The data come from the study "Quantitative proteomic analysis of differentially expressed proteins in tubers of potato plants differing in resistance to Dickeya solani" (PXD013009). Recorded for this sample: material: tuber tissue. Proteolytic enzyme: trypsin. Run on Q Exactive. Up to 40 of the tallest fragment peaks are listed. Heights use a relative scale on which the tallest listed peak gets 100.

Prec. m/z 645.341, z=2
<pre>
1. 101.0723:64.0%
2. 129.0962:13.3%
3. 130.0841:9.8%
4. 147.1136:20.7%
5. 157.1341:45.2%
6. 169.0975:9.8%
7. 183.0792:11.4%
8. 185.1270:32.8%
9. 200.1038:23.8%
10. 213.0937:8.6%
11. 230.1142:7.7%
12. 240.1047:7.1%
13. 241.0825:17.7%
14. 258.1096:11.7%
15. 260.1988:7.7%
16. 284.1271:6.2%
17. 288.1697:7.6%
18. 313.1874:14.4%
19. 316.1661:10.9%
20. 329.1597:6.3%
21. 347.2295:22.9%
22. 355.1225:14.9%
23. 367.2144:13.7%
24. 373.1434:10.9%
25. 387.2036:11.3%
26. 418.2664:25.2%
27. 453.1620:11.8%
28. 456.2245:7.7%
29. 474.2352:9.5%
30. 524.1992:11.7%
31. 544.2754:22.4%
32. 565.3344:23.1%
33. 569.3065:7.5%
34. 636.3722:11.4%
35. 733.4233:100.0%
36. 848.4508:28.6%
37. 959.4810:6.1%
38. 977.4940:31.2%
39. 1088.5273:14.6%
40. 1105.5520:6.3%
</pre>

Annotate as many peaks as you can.
101.07 [immonium Q], 130.08 [y1-NH3], 147.11 [y1], 157.13 [a2], 169.10 [int PA], 185.13 [b2], 200.10 [int AQ], 230.11 [int QE-CO], 258.11 [int QE], 260.20 [y2], 313.19 [b3], 316.17 [int PAF], 347.23 [y3], 367.21 [y7^2], 387.20 [int PAFA], 418.27 [y4], 474.24 [int PAFAS], 544.28 [y10-H2O^2], 565.33 [y5], 636.37 [y6], 733.42 [y7], 848.45 [y8], 959.48 [y9-H2O], 977.49 [y9], 1088.53 [y10-NH3], 1105.55 [y10]

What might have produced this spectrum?
LAQEDPAFASIK - confident

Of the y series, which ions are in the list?
y1, y2, y3, y4, y5, y6, y7, y8, y9 and y10.

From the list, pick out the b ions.
b2 and b3.

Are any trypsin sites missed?
None were missed.